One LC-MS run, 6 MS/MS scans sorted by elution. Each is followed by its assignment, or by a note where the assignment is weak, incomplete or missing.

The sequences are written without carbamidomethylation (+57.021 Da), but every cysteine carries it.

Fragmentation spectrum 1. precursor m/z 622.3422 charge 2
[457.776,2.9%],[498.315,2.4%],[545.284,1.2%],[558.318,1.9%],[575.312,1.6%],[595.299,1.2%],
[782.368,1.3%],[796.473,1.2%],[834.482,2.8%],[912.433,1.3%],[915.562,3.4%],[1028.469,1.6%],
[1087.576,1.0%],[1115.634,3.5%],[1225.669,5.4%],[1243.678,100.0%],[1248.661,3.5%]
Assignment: EAETGQLALRR, probability 60% or other, probability 40%
Measured neutral mass: 1242.670 Da
Peak identities: 457.776: y8 2+ | 498.315: y4-NH3 | 782.368: b8-H2O | 796.473: y7-NH3 | 1243.678: prec

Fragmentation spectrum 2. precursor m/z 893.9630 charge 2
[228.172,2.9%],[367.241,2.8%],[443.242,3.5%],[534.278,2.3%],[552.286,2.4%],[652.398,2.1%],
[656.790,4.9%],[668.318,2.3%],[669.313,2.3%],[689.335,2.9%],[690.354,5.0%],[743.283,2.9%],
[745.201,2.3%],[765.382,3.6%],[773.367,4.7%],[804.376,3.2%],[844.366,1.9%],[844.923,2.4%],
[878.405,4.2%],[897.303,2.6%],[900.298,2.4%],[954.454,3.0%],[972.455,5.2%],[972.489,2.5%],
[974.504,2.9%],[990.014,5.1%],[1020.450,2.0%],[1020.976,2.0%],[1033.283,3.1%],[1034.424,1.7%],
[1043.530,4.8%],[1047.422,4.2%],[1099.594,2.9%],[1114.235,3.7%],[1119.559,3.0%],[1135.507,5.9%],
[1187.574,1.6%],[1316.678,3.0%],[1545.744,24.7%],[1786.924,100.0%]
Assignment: LKPLAEYPADHPNHGK, probability 90%
PTMs: none; Elemental formula: C81H123N23O23; Calculated mass: 1785.9162 Da; Mass error: -2.7 ppm; Share of listed intensity explained: 23%; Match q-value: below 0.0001; Measured neutral mass: 1785.911 Da
Peak identities: 552.286: y5 | 652.398: b6 | 668.318: y12 2+ | 689.335: y6 | 773.367: y14 2+ | 804.376: y7 | 954.454: y9-H2O | 972.455: y9 | 1135.507: y10 | 1545.744: y14

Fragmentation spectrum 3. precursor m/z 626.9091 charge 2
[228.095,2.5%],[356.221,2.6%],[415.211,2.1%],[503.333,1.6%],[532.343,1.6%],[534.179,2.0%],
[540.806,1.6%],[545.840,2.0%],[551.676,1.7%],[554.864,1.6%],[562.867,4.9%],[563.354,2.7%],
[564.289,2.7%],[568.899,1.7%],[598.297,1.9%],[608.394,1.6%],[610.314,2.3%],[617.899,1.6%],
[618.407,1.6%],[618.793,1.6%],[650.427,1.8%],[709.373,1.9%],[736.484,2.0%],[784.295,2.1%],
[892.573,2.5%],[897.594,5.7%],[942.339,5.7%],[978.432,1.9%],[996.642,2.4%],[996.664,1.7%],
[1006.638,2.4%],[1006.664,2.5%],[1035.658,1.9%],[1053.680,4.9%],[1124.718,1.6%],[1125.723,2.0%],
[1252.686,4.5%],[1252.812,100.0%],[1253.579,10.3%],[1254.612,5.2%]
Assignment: KAGVAVRPILTK, probability 90%
PTMs: none; Elemental formula: C57H105N17O14; Calculated mass: 1251.8027 Da; Mass error: +0.8 ppm; Share of listed intensity explained: 63%; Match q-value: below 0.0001; Measured neutral mass: 1251.804 Da
Peak identities: 503.333: b10 2+ | 562.867: y11 2+ | 617.899: prec-H2O 2+ | 892.573: b9 | 897.594: y8 | 996.664: y9 | 1035.658: y10-H2O | 1053.680: y10 | 1124.718: y11 | 1125.723: y11 13C | 1252.812: prec

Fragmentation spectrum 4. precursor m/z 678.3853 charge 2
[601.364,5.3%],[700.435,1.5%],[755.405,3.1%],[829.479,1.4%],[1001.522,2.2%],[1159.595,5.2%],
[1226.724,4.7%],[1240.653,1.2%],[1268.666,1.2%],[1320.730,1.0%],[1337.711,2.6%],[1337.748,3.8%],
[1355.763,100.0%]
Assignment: ERAALVDALLER, probability 60% or other, probability 40%
Measured neutral mass: 1354.756 Da
Peak identities: 601.364: y5 | 755.405: b7 | 1226.724: y11 | 1355.763: prec

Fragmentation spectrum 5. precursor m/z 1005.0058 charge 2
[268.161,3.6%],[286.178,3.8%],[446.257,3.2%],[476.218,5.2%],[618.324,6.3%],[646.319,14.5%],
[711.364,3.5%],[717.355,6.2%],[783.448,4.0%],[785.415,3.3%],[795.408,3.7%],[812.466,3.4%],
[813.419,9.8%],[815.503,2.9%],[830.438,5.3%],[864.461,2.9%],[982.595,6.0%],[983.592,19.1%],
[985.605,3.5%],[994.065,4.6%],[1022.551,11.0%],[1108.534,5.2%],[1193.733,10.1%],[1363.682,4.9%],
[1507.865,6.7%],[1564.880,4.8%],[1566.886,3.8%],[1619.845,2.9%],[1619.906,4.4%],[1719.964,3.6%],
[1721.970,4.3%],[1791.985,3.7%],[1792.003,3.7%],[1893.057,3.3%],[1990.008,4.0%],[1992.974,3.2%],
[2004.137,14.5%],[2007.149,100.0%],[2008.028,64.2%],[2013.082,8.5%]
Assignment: AAFADGIALAEDEGLYGVAR, probability 70% or AAFADGIALAEDDGLYAVAR, probability 15%
More than one sequence is compatible with the scan.
Measured neutral mass: 2007.997 Da
Peak identities (first sequence): 476.218: b5 | 618.324: a7 | 646.319: b7 | 717.355: b8 | 830.438: b9 | 864.461: y8 | 1108.534: y10 | 1363.682: y13

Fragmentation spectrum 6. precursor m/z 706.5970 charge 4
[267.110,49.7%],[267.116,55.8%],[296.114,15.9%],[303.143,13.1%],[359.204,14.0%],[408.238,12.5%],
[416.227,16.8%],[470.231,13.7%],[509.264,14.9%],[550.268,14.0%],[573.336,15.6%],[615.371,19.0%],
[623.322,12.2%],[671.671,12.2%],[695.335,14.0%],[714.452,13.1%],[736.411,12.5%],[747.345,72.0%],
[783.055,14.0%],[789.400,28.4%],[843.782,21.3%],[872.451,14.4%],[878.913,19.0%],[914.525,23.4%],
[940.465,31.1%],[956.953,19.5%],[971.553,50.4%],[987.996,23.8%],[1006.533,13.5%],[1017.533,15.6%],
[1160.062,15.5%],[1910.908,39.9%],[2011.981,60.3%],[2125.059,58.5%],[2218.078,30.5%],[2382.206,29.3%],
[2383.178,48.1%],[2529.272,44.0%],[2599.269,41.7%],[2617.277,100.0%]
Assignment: MYFGSLLTGVDHLPHTHGLPGNTCAK, probability 90%
PTMs: only the fixed ones; Elemental formula: C125H191N35O36S2; Calculated mass: 2822.3632 Da; Mass error: -1.5 ppm; Share of listed intensity explained: 33%; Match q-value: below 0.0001; Measured neutral mass: 2822.359 Da
Peak identities: 267.116: a2 | 695.335: y13 2+ | 747.345: y7 | 1910.908: y18 | 2011.981: y19 | 2125.059: y20 | 2382.206: y23 | 2529.272: y24

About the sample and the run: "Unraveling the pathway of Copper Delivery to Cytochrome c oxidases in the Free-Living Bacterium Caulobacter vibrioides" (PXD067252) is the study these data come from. The material is from Caulobacter vibrioides NA1000. Experimental condition: strain: NA1000; material: whole cells. The enzyme used for digestion was trypsin. MS instrument: timsTOF Pro.